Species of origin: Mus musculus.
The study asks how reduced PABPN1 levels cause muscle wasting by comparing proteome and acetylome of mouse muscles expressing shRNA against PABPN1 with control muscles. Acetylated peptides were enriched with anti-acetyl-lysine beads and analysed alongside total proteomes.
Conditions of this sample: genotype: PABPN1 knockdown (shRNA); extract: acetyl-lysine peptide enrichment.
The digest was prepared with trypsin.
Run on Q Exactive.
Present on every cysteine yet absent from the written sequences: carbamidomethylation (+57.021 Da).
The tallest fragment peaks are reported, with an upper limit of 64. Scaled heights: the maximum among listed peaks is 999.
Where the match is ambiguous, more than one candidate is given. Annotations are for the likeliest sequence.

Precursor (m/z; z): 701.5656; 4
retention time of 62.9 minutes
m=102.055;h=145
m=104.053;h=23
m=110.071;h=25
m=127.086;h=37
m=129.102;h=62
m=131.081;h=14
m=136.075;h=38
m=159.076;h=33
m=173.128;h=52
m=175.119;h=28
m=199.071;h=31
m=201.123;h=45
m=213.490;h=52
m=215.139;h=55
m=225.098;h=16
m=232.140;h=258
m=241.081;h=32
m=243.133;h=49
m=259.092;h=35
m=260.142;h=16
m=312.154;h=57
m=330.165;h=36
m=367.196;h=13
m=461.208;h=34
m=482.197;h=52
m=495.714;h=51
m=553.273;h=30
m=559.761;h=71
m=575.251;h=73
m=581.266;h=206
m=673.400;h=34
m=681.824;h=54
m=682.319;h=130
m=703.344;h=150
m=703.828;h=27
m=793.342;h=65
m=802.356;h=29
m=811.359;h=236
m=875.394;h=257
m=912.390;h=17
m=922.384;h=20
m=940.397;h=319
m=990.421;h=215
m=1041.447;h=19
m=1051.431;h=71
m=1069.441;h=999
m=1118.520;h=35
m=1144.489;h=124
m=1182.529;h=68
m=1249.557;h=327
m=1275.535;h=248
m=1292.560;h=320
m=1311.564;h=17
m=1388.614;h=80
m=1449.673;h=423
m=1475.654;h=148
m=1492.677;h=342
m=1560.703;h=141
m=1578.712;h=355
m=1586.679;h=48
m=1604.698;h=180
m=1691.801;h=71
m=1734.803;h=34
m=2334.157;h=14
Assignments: nothing assigned
Matches: unidentified